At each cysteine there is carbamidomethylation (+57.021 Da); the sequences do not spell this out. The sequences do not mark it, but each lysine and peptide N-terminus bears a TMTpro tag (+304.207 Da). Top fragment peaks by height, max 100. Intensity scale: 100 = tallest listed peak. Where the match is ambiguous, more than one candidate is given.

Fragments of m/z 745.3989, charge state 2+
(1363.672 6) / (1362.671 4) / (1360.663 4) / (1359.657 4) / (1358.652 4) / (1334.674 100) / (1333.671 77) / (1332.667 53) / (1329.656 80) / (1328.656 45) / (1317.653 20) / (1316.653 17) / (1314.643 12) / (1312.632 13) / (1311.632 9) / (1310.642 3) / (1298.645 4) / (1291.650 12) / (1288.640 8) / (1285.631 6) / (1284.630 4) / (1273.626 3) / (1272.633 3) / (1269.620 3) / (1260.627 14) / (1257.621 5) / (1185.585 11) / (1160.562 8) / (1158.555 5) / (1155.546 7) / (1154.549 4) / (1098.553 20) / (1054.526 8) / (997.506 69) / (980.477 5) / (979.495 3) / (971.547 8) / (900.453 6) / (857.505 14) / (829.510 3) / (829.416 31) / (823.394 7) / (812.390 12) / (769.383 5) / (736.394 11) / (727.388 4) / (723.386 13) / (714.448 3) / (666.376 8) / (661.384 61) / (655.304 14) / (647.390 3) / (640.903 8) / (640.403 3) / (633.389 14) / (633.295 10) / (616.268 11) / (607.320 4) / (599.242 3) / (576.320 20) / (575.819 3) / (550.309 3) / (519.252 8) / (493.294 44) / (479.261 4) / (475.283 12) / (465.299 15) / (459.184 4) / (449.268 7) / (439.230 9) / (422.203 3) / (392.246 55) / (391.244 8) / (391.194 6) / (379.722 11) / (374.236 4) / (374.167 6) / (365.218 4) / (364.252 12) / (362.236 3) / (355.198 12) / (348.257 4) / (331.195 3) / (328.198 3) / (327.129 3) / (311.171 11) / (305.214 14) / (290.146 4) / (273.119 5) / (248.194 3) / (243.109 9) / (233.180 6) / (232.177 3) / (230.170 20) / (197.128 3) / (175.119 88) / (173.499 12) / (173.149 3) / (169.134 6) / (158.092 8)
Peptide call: STPAPVNQTDR (prob. 99%)
Modifications: only the fixed ones
Chemical formula: C56[13C]7H105N17[15N]2O22
Theoretical neutral mass: 1488.7857 Da
Cleavages seen: 9 of 10
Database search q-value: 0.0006
Assignments: 175.119 (y1) | 997.506 (y9) | 661.384 (b4) | 392.246 (b1) | 493.294 (b2) | 829.416 (y7) | 1098.553 (y10) | 465.299 (a2) | 655.304 (PVNQTD internal) | 857.505 (b6) | 305.214 (cleaved tag) | 633.389 (a4) | 812.390 (y7-NH3) | 475.283 (b2-H2O) | 364.252 (a1) | 311.171 (PVN internal) | 616.268 (y5-NH3) | 736.394 (precursor-H2O++) | 633.295 (y5) | 439.230 (PVNQ internal) | 158.092 (y1-NH3) | 519.252 (y4) | 971.547 (b7) | 391.194 (y3) | 900.453 (y8) | 374.167 (y3-NH3) | 273.119 (y2-NH3) | 980.477 (y9-NH3) | 459.184 (NQTD internal) | 607.320 (PAPVNQ internal) | 290.146 (y2) | 479.261 (PAPVN internal) | 365.218 (PAPV internal) | 1298.645 (b10-NH3) | 829.510 (a6) | 979.495 (y9-H2O)

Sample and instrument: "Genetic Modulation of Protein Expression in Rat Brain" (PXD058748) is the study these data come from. Sample source (organism): Rattus norvegicus. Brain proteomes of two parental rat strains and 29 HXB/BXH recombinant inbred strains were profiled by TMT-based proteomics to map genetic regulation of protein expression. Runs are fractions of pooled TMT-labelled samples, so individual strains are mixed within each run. Sample conditions: material: whole brain. Proteins were digested with trypsin. Instrument: Orbitrap Fusion; fragmentation: HCD.